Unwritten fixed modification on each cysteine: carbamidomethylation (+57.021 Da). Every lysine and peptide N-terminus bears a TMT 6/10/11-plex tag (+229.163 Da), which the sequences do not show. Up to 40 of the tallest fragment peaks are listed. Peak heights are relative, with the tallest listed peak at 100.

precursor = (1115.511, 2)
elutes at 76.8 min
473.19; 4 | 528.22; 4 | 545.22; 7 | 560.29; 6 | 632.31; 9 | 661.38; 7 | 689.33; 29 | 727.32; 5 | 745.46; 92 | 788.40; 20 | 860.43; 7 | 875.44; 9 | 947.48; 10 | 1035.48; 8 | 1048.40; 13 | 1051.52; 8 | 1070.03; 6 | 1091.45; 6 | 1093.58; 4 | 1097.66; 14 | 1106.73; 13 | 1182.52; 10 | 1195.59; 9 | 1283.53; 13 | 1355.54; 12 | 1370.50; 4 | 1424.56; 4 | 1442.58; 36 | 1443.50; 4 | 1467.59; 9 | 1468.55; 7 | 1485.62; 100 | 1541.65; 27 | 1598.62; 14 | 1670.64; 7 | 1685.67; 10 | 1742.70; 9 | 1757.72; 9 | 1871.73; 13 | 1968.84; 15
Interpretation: ENSEVSCFTSDLSGPESR, confident, 99%
Modified residues: only the fixed ones
Explained intensity: 93%
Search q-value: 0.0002
Source protein: Protein PRR14L (PRR14L, Q5THK1)
Protein positions: 338-355
Organism: Homo sapiens
Neutral mass: 2229.007 Da
Annotated peaks: y5 = 545.22, y6 = 632.31, y7 = 745.46, y8 = 860.43, y9 = 947.48, y10 = 1048.40, y11 = 1195.59, y12 = 1355.54, y13 = 1442.58, y14 = 1541.65, y15 = 1670.64, y16 = 1757.72, y17 = 1871.73, b2 = 473.19, b3 = 560.29, b4 = 689.33, b5 = 788.40, b6 = 875.44, b7 = 1035.48, b8 = 1182.52, b9 = 1283.53, b10 = 1370.50, b11 = 1485.62, b12 = 1598.62, b13 = 1685.67, b14 = 1742.70, b16 = 1968.84, y5-NH3 = 528.22, y7-H2O = 727.32, y13-H2O = 1424.56, b11-H2O = 1467.59, a4 = 661.38, precursor-H2O^2+ = 1106.73, y13 iso1 = 1443.50

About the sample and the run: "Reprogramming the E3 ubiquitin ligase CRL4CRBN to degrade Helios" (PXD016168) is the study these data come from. Sample organism: Homo sapiens. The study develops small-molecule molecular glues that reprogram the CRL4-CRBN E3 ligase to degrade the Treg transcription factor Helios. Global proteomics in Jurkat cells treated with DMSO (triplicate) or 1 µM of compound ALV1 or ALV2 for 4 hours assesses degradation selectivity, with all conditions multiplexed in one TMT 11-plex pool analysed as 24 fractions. Sample conditions: run type: fraction series; strain: Jurkat; material: cells; health: T-cell acute lymphoblastic leukemia cell line; time: 4 hours; tmt channels: vehicle (DMSO) x3, ALV1 1 µM, ALV2 1 µM; fraction: 4. Digestion of the proteins employed trypsin. Spectra from Orbitrap Fusion Lumos, fragmentation method CID. Low-resolution MS/MS; allow 0.5 m/z on fragment masses.